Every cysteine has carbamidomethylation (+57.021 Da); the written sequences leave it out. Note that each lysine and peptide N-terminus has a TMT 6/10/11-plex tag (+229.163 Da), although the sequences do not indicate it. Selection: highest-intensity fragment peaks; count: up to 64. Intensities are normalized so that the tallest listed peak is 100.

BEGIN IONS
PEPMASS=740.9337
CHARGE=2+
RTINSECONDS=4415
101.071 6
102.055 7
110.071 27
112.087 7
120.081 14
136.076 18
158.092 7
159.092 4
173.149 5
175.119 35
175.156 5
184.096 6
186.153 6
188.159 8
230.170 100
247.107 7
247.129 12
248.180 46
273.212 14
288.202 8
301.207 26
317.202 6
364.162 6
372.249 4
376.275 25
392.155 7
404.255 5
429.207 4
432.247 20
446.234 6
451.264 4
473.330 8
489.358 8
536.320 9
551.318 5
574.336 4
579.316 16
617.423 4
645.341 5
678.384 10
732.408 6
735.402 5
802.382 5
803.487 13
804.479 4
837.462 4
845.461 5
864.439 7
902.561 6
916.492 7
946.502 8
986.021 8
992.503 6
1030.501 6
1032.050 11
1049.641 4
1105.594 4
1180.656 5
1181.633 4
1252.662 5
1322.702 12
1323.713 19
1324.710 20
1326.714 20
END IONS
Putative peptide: AMFVGEQLK
Certainty: 99%
Precursor mass error: +0.2 ppm; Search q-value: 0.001; From protein: Serpin family A member 3 (SERPINA3, A0A8P0NIS8); Species: Canis lupus; Measured neutral mass: 1479.853 Da; Residues the ladder does not order: none
Fragment ions: 101.071 imm Q; 102.055 imm E; 120.081 imm F; 230.170 whole tag; 273.212 a1; 301.207 b1; 376.275 y1; 404.255 a2; 432.247 b2; 489.358 y2; 551.318 a3; 579.316 b3; 617.423 y3; 678.384 b4; 732.408 parent-17^2+; 735.402 b5; 803.487 y5; 864.439 b6; 902.561 y6; 992.503 b7; 1105.594 b8; 1180.656 y8

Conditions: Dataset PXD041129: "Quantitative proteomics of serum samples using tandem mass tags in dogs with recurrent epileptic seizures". The sample is from Canis lupus. Serum proteomes of dogs were compared across four groups: healthy controls, idiopathic epilepsy with antiepileptic medication, idiopathic epilepsy without medication, and structural epilepsy. Samples were labeled with TMT six-plex and pooled with an internal standard. Recorded for this sample: material: serum. Enzyme used for proteolysis: trypsin. Instrument used: Q Exactive.